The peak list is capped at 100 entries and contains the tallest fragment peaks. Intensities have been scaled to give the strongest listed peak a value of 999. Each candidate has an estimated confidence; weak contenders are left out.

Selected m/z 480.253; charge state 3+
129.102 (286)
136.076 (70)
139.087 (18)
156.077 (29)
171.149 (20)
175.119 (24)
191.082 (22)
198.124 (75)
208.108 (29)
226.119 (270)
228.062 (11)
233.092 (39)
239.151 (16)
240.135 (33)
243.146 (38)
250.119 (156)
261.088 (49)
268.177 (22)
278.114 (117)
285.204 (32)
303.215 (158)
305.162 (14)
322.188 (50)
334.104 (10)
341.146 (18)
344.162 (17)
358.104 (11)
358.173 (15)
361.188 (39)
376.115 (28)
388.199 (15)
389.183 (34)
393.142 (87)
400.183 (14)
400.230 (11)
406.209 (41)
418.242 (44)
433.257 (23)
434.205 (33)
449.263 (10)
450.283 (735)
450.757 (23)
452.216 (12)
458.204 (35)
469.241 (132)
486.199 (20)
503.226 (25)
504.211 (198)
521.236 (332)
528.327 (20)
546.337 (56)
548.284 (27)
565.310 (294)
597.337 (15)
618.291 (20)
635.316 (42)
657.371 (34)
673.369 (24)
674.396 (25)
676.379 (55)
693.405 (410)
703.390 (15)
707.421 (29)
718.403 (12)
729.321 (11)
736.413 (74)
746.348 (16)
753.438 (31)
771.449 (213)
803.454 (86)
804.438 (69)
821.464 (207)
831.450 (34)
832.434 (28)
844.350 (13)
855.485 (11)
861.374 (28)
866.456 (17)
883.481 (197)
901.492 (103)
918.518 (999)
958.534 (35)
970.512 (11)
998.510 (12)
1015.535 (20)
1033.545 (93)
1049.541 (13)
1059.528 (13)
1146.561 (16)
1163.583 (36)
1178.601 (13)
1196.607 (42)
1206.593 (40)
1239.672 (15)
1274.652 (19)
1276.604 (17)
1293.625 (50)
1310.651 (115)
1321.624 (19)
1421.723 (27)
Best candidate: KNYDPQKDKRF
Estimated probability: 0.99
Bond coverage: 9 of 10; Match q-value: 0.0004; Stretches of unproven order: R10-F11
Peak annotations: 918.518 [y7+], 450.283 [y3+], 693.405 [y5+], 521.236 [b4+], 565.310 [y4+], 226.119 [b2-NH3+], 821.464 [y6+], 504.211 [b4-NH3+], 250.119 [internal NY-CO], 469.241 [internal DPQK], 278.114 [internal NY], 1310.651 [y10+], 901.492 [y7-NH3+], 1033.545 [y8+], 393.142 [internal NYD], 803.454 [y6-H2O+], 136.076 [immonium Y], 804.438 [y6-NH3+], 676.379 [y5-NH3+], 1293.625 [y10-NH3+], 322.188 [y2+], 1196.607 [y9+], 406.209 [b3+], 243.146 [b2+], 389.183 [b3-NH3+], 285.204 [internal KR], 753.438 [internal PQKDKR], 548.284 [y4-NH3+], 503.226 [b4-H2O+], 450.757 [y7-H2O++], 433.257 [y3-NH3+], 1015.535 [y8-H2O+], 528.327 [internal KDKR], 618.291 [b5+], 341.146 [internal DPQ], 746.348 [b6+], 597.337 [internal PQKDK], 388.199 [b3-H2O+], 305.162 [y2-NH3+], 1178.601 [y9-H2O+], 729.321 [b6-NH3+], 400.230 [internal DKR]

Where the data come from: The sample was prepared from Caenorhabditis elegans. Enzymatic digestion was performed using chymotrypsin.